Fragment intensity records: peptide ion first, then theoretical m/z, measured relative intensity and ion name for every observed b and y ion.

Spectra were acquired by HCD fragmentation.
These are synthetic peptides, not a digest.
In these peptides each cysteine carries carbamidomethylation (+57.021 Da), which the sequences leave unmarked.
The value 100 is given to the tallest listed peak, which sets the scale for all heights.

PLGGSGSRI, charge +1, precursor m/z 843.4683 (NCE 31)
211.144 12 b2
268.166 14 b3
288.203 14 y2
412.219 16 b5
432.257 17 y4
576.310 10 y6
633.331 28 y7
712.374 100 b8

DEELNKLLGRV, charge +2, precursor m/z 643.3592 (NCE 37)
245.077 100 b2
274.187 2 y2
331.209 31 y3
343.240 3 y6^2+
374.119 65 b3
400.261 6 y7^2+
444.293 54 y4
456.803 4 y8^2+
487.203 6 b4
521.324 4 y9^2+
557.377 66 y5
584.820 2 b10^2+
601.246 2 b5
685.472 44 y6
799.515 77 y7
842.425 5 b7
912.599 33 y8
955.509 1 b8
1041.641 19 y9

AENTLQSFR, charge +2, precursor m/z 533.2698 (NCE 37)
175.119 100 y1
201.087 37 b2
315.130 8 b3
322.187 12 y2
409.219 60 y3
416.178 6 b4
537.278 93 y4
650.362 75 y5
751.410 56 y6
865.453 92 y7

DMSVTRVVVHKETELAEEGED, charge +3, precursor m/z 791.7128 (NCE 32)
134.045 69 y1
247.075 24 b2
263.087 31 y2
320.109 35 y3
334.107 14 b3
345.666 4 b6^2+
395.200 4 b7^2+
444.734 2 b8^2+
449.151 20 y4
534.223 2 b5
562.798 10 b10^2+
578.194 6 y5
626.845 29 b11^2+
649.231 4 y6
690.324 14 b6
691.366 27 b12^2+
741.890 18 b13^2+
789.392 20 b7
806.412 55 b14^2+
862.954 88 b15^2+
888.461 57 b8
898.472 100 b16^2+
962.993 90 b17^2+
970.982 6 y17^2+
987.529 80 b9
1027.515 33 b18^2+
1056.026 47 b19^2+
1064.032 4 y19^2+
1120.547 4 b20^2+
1124.588 63 b10
1252.683 8 b11

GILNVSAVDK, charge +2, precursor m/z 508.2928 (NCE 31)
147.113 4 y1
171.113 46 b2
262.140 18 y2
284.197 16 b3
361.208 13 y3
398.240 5 b4
423.240 18 y8^2+
432.245 17 y4
497.308 4 b5
519.277 70 y5
584.340 3 b6
618.346 57 y6
732.389 100 y7
845.473 95 y8

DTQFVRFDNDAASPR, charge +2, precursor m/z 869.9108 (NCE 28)
175.119 6 y1
272.172 6 y2
345.140 2 b3
359.204 3 y3
430.241 3 y4
492.209 7 b4
501.278 62 y5
697.844 3 y12^2+
730.348 25 y7
812.397 100 y14^2+
845.375 4 y8
894.447 4 b7
992.443 8 y9
1009.474 26 b8
1123.517 4 b9
1238.544 38 b10
1380.618 5 b12
1467.650 6 b13

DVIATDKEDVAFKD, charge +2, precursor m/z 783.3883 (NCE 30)
215.103 100 b2
262.140 99 y2
328.187 78 b3
399.224 28 b4
409.208 40 y3
476.243 4 y8^2+
480.245 25 y4
500.271 8 b5
579.314 24 y5
584.280 16 y10^2+
615.298 4 b6
619.799 48 y11^2+
676.341 61 y12^2+
694.341 5 y6
725.875 15 y13^2+
823.383 13 y7
872.436 14 b8
951.478 23 y8
987.463 36 b9
1066.505 26 y9
1086.531 22 b10
1157.568 24 b11
1167.553 42 y10
1238.590 67 y11
1304.637 24 b12
1351.674 13 y12

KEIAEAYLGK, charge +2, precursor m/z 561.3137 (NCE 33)
147.113 38 y1
204.134 100 y2
258.145 22 b2
317.218 60 y3
371.229 18 b3
442.266 8 b4
480.282 38 y4
551.319 32 y5
571.309 10 b5
642.346 24 b6
680.361 24 y6
751.398 60 y7
805.409 52 b7
864.483 64 y8
918.493 8 b8
975.515 10 b9
993.525 44 y9

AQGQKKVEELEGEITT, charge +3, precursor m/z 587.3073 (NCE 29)
120.066 83 y1
200.103 31 b2
221.113 77 y2
257.124 4 b3
370.724 3 b7^2+
385.183 5 b4
435.246 4 b8^2+
499.767 6 b9^2+
513.278 6 b5
556.309 10 b10^2+
620.830 16 b11^2+
641.373 5 b6
649.341 21 b12^2+
713.862 100 b13^2+
740.441 5 b7
752.399 1 y13^2+
762.388 2 y7
770.404 34 b14^2+
820.928 7 b15^2+
869.484 4 b8
998.527 5 b9
1111.611 5 b10
1240.653 3 b11
1297.675 1 b12
1426.717 4 b13

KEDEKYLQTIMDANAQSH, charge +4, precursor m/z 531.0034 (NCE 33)
156.077 100 y1
186.087 11 y3^2+
221.606 7 y4^2+
243.109 82 y2
258.145 4 b2
278.627 5 y5^2+
314.146 6 y6^2+
371.167 21 y3
373.172 12 b3
379.193 2 b9^3+
442.204 50 y4
453.732 8 b7^2+
502.214 9 b4
517.761 10 b8^2+
556.247 31 y5
568.285 31 b9^2+
624.827 21 b10^2+
627.284 8 y6
630.309 8 b5
742.311 9 y7
747.861 26 b12^2+
783.379 2 b13^2+
793.373 4 b6
873.352 3 y8
906.457 7 b7
1034.515 6 b8
1135.563 3 b9